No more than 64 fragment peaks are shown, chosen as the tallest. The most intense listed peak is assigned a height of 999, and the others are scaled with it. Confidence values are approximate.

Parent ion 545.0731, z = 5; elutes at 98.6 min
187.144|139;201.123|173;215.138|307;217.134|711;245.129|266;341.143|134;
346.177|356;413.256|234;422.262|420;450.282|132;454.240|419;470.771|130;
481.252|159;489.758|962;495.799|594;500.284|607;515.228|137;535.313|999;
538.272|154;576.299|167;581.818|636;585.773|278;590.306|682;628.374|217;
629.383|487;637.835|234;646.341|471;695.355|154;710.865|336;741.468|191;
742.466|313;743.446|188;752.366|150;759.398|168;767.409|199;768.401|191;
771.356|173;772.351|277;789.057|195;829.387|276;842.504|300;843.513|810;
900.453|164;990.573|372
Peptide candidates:
  QASAAENHIHELEEALAGERDKFR (confidence 0.90)
Modifications: none
Theoretical neutral mass: 2720.3267 Da
Precursor mass error: +0.9 ppm
Intensity explained: 34%
Bond coverage: 8 of 23
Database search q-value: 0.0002
Source protein: Lamin-B2 (Lmnb2, P21619)
Position in protein: 305-328
Assigned peaks:
y3-NH3^2+	217.134
b4-NH3	341.143
y3	450.282
y7^2+	454.240
y8-NH3^2+	481.252
y8^2+	489.758
y10^2+	581.818
b11-H2O^2+	585.773
y11-NH3^2+	637.835
y11^2+	646.341
y12^2+	710.865
y13^2+	767.409
b14-H2O^2+	771.356
y15^2+	900.453

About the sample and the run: Sample species: Mus musculus. Protease: trypsin. The measurements used Orbitrap Exploris 480 as the mass spectrometer and HCD for fragmentation.